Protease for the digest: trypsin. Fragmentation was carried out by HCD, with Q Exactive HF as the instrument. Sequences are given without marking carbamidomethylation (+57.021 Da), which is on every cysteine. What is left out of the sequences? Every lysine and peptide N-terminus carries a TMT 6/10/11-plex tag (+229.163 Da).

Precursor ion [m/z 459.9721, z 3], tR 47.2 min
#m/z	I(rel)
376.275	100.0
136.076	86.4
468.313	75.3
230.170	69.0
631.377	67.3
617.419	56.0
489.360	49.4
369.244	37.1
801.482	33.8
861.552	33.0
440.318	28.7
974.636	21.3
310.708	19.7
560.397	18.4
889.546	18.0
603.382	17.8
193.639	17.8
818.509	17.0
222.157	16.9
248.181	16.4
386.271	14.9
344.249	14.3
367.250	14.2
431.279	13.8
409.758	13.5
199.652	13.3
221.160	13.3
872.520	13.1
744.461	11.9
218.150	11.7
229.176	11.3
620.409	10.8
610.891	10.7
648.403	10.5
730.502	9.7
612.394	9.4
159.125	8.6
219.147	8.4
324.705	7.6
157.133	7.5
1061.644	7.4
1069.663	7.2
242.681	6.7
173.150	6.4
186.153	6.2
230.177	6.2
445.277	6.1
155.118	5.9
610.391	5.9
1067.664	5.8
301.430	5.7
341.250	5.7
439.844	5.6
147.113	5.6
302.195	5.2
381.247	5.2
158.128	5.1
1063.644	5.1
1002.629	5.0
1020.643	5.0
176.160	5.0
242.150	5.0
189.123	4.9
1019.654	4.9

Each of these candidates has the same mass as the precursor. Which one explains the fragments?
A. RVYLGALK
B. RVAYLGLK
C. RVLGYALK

RVYLGALK (A).

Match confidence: 99%
Peak identities: [(136.076, "imm Y"), (193.639, "b1++"), (230.170, "tag ion"), (242.150, "int LGA"), (324.705, "b3++"), (376.275, "y1"), (381.247, "b4++"), (386.271, "b1"), (409.758, "b5++"), (445.277, "b6++"), (468.313, "b2-NH3"), (489.360, "y2"), (560.397, "y3"), (617.419, "y4"), (620.409, "a3"), (631.377, "b3-NH3"), (648.403, "b3"), (730.502, "y5"), (744.461, "b4-NH3"), (801.482, "b5-NH3"), (818.509, "b5"), (861.552, "a6"), (872.520, "b6-NH3"), (889.546, "b6"), (974.636, "a7"), (1002.629, "b7")]